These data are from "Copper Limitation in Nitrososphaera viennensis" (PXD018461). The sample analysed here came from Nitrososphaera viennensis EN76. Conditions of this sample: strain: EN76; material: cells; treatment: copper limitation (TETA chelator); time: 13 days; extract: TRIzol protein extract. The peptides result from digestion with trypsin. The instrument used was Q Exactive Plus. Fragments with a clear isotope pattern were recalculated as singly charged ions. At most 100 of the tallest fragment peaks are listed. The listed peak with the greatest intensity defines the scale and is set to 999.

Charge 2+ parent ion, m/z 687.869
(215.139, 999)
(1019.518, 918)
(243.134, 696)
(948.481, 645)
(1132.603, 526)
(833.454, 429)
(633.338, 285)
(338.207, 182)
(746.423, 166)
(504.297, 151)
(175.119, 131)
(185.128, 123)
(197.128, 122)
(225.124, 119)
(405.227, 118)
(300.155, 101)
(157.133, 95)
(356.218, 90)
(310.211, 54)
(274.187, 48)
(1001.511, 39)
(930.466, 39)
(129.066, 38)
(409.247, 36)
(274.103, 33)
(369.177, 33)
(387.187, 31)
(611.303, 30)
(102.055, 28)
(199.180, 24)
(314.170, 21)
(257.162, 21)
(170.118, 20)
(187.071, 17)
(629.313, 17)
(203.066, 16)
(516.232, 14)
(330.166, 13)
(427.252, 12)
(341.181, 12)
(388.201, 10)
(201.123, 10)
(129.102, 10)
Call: EIIADSIEVMVR, 0.99
Calculated mass: 1373.7225 Da
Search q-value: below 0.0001
Protein: Dihydroxy-acid dehydratase (ilvD, A0A060HN71)
Organism: Nitrososphaera viennensis
Neutral mass: 1373.723 Da
Fragment assignments: 102.055 a1, 157.133 IA-CO internal, 175.119 y1, 185.128 IA internal, 187.071 AD internal, 201.123 SI internal, 203.066 DS internal, 215.139 a2, 225.124 b2-H2O, 243.134 b2, 257.162 y2-NH3, 274.103 ADS internal, 274.187 y2, 300.155 IAD internal, 330.166 SIE internal, 338.207 b3-H2O, 356.218 b3, 387.187 IADS internal, 388.201 y3-NH3, 405.227 y3, 409.247 b4-H2O, 427.252 b4, 504.297 y4, 611.303 b6-H2O, 629.313 b6, 633.338 y5, 746.423 y6, 833.454 y7, 930.466 y8-H2O, 948.481 y8, 1001.511 y9-H2O, 1019.518 y9, 1132.603 y10